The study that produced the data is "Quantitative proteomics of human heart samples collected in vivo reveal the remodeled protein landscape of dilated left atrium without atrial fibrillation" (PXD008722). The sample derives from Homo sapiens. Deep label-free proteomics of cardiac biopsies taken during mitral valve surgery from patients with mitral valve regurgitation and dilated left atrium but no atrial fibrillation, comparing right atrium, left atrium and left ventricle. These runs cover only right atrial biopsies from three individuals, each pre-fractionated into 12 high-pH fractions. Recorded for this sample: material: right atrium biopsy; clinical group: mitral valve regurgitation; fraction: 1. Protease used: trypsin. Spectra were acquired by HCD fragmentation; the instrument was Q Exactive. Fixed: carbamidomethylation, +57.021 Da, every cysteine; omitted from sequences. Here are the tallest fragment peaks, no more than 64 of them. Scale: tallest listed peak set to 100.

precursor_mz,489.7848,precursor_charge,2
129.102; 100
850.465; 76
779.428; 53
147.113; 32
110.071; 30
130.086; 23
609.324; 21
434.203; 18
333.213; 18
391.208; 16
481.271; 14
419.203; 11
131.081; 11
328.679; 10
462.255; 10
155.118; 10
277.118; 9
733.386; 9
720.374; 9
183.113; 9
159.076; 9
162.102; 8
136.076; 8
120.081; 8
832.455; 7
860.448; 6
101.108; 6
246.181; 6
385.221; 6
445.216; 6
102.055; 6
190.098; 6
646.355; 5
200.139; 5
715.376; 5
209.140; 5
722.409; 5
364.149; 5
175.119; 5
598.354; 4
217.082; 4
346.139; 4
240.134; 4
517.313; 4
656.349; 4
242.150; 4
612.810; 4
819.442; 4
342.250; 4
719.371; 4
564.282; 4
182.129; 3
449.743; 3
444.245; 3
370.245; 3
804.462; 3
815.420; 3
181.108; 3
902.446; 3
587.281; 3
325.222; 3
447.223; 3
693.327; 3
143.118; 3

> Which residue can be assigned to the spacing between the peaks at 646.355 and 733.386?
The residue mass of serine (S) is 87.032, which matches the gap of 87.031.

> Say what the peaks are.
y1-H2O (129.102) | y8 (850.465) | y7 (779.428) | y1 (147.113) | y1-NH3 (130.086) | y5 (609.324) | y3 (333.213) | precursor-NH3++ (481.271) | y4 (462.255) | internal FQ(deam) (277.118) | b7 (733.386) | b2-NH3 (183.113) | imm. F (120.081) | b8 (832.455) | a1 (101.108) | y2 (246.181) | b6 (646.355) | b2 (200.139) | b7-H2O (715.376) | y6 (722.409) | internal FQ(deam)S (364.149) | internal Q(deam)S (217.082) | internal FQ(deam)S-H2O (346.139) | b3-NH3 (240.134) | b5 (517.313) | internal AGI (242.150) | a4 (342.250) | b2-H2O (182.129) | y4-H2O (444.245) | b4 (370.245) | a8 (804.462) | internal GIFQ(deam) (447.223)

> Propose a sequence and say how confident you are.
KAGIFQ(deam)SVK
Confidence: 0.99

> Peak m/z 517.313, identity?
At m/z 517.313: b5, corresponding to the first 5 residues (KAGIF), charge 1+.

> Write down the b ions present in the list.
b2, b4, b5, b6, b7 and b8.

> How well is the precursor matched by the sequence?
Theoretical m/z 489.7846; mass error +0.5 ppm.